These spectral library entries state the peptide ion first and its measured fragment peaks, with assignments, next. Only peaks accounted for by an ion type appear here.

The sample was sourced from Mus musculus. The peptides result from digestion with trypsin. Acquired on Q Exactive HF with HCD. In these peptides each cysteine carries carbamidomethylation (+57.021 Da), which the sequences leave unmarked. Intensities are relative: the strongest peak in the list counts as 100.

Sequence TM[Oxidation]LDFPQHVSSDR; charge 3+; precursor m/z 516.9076
101.071[15] (imm. Q)
110.072[45] (imm. H)
120.081[100] (imm. F)
175.119[36] (y1)
185.092[12] (b2-CH4SO)
249.090[18] (b2)
282.145[12] (y5 2+)
350.673[10] (y6 2+)
463.228[33] (y8 2+)
464.209[24] (y4)
536.763[21] (y9 2+)
563.279[21] (y5)
650.816[12] (y11 2+)
700.339[24] (y6)
925.450[18] (y8)
Probability: 99%